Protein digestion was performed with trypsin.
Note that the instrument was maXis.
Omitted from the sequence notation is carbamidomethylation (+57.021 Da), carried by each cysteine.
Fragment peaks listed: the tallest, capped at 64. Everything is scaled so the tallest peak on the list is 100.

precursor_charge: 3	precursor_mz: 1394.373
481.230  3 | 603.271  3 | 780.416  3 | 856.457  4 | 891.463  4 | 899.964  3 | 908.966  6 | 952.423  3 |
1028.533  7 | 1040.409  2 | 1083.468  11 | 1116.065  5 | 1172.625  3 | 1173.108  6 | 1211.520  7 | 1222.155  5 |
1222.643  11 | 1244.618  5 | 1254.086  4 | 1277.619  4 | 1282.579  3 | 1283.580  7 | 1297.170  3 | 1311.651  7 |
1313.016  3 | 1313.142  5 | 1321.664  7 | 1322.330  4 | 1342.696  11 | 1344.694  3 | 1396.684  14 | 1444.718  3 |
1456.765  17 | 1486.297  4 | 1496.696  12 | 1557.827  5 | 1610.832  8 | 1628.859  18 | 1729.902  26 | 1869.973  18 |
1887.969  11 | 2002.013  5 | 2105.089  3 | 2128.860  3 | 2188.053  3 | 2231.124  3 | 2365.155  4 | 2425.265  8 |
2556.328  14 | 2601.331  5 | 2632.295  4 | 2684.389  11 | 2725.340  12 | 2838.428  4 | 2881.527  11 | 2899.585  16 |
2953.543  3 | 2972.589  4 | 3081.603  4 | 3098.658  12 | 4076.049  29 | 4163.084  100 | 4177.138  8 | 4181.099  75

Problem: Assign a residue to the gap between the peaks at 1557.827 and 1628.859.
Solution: Subtraction gives 71.032, which matches the residue mass of alanine (A) (71.037).

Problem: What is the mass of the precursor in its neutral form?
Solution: Applying (m/z − 1.00728) × 3 yields 4180.097 Da.

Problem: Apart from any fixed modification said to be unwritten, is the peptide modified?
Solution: None.

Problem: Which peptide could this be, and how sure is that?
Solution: FDPAKLDQIESVITATSANTQLVLETLAQMDDLQDFLS [0.99]

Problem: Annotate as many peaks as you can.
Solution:
* 481.230 = y4
* 952.423 = y8
* 1083.468 = y9
* 1211.520 = y10
* 1282.579 = y11
* 1496.696 = y13
* 2365.155 = y21
* 2725.340 = y25
* 2838.428 = y26
* 1028.533 = b9
* 1244.618 = b11
* 1456.765 = b13
* 1557.827 = b14
* 1628.859 = b15
* 1729.902 = b16
* 908.966 = b17(2+)
* 1887.969 = b18
* 2002.013 = b19
* 2231.124 = b21
* 1116.065 = b21(2+)
* 1172.625 = b22(2+)
* 1222.155 = b23(2+)
* 2556.328 = b24
* 2899.585 = b27
* 3098.658 = b29
* 4076.049 = b37
* 1610.832 = b15-H2O
* 856.457 = b16-H2O(2+)
* 899.964 = b17-H2O(2+)
* 1869.973 = b18-H2O
* 2425.265 = b23-H2O
* 2881.527 = b27-H2O
* 2953.543 = b28-NH3
* 3081.603 = b29-NH3
* 4181.099 = precursor

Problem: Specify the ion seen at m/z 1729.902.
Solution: m/z 1729.902 is identified as b16, representing the first 16 residues (FDPAKLDQIESVITAT), charge 1+.

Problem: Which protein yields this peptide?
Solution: Inter-alpha-trypsin inhibitor heavy chain H2 (ITIH2, P19823), residues 533 to 570.